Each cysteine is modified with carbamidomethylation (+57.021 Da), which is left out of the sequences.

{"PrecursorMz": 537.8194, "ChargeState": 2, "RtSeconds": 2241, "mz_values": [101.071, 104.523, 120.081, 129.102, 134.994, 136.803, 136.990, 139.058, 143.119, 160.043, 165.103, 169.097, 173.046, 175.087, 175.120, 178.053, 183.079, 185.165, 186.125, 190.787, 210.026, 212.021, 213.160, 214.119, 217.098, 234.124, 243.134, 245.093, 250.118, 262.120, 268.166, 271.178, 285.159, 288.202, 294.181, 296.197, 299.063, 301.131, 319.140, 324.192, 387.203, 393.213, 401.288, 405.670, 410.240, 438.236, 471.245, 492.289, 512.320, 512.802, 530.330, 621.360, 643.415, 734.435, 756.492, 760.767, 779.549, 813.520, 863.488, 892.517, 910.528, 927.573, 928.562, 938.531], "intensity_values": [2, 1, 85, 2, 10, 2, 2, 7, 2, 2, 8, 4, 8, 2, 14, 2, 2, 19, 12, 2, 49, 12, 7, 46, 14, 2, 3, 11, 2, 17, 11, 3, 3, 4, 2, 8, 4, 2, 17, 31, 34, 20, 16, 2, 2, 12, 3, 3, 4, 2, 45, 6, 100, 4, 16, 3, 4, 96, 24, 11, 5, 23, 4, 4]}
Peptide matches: {"FNGLLELLR": "99%"}
Molecular formula: C50H83N13O13 | Precursor error: +0.9 ppm | Cleavages seen: 8 of 8 | Taxon: Acanthamoeba castellanii | Cleavage: one end was not made by the enzyme
Peak labels: [(120.08, "immonium F"), (175.12, "y1"), (234.12, "a2"), (243.13, "internal-LE"), (245.09, "b2-NH3"), (262.12, "b2"), (271.18, "y2-NH3"), (288.20, "y2"), (301.13, "b3-H2O"), (319.14, "b3"), (401.29, "y3"), (512.32, "y4-H2O"), (530.33, "y4"), (643.42, "y5"), (756.49, "y6"), (813.52, "y7"), (910.53, "y8-NH3"), (927.57, "y8")]

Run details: The sample material stems from Acanthamoeba castellanii str. Neff. Proteomic identification of cyst wall proteins of Acanthamoeba castellanii from purified mature cyst walls. Biological replicates were digested in solution or in gel with trypsin or chymotrypsin and analysed by LC-MS/MS to identify lectin families. Cleaved with trypsin.